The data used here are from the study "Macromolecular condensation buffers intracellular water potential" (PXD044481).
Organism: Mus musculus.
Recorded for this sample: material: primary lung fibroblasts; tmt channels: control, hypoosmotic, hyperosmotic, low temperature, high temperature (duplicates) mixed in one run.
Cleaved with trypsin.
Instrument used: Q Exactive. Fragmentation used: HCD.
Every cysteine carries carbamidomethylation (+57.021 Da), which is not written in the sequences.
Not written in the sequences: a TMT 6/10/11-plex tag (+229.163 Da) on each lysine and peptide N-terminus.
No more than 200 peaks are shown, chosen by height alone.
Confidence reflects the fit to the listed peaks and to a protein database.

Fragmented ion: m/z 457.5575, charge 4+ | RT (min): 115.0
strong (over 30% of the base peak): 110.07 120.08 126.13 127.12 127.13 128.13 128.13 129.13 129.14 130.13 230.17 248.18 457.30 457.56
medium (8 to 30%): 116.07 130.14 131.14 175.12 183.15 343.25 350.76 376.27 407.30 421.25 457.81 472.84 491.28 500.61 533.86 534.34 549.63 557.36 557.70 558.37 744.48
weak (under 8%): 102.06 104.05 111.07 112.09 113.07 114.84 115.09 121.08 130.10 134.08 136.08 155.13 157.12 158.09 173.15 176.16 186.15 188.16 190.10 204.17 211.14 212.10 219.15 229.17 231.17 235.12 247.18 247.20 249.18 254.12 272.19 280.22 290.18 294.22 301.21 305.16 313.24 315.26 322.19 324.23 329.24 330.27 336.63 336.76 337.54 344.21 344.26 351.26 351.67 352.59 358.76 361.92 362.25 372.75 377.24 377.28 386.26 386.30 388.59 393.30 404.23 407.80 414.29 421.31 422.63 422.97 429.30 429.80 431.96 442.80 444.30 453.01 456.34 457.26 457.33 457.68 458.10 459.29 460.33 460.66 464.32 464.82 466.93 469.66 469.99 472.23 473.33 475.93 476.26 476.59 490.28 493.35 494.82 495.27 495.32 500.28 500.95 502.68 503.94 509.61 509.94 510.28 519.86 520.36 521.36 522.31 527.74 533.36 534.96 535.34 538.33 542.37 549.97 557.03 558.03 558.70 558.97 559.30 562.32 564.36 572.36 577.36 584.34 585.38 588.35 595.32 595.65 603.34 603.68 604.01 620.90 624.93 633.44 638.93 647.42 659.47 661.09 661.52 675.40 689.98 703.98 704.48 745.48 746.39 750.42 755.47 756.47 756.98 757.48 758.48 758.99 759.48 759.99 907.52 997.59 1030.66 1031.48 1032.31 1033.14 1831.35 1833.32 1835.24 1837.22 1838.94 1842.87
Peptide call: KLINRPIIVFR
Estimated confidence: high, 99%
Elemental formula: C81[13C]8H153N21[15N]2O17; Calculated monoisotopic mass: 1826.2024 Da; Share of listed intensity explained: 53%; From protein: Fascin (Fscn1, Q61553); Residues: 379-389; Taxon: Mus musculus; Measured neutral mass: 1826.201 Da; Residues the ladder does not order: none
What each peak is: 175.12 is y1, 322.19 is y2, 421.25 is y3, 534.34 is y4, 647.42 is y5, 744.48 is y6, 564.36 is y9²⁺, 620.90 is y10²⁺, 294.22 is b1²⁺, 350.76 is b2²⁺, 407.30 is b3²⁺, 464.32 is b4²⁺, 542.37 is b5²⁺, 361.92 is b5³⁺, 431.96 is b7³⁺, 703.98 is b8²⁺, 469.66 is b8³⁺, 502.68 is b9³⁺, 158.09 is y1-NH3, 305.16 is y2-NH3, 404.23 is y3-NH3, 997.59 is y8-NH3, 533.86 is b5-NH3²⁺, 638.93 is b7-NH3²⁺, 457.56 is parent⁴⁺, 324.23 is internal PII, 112.09 is R-NH3 immonium, 120.08 is F immonium, 230.17 is tag ion, 126.13 is reporter, 127.12 is reporter, 127.13 is reporter, 128.13 is reporter, 128.13 is reporter, 129.13 is reporter, 129.14 is reporter, 130.13 is reporter, 130.14 is reporter, 131.14 is reporter, 121.08 is F immonium iso1, 231.17 is tag ion iso1, 351.26 is b2²⁺ iso1, 362.25 is b5³⁺ iso1, 407.80 is b3²⁺ iso1, 457.81 is parent⁴⁺ iso1, 464.82 is b4²⁺ iso1, 469.99 is b8³⁺ iso1, 535.34 is y4 iso1, 704.48 is b8²⁺ iso1, 745.48 is y6 iso1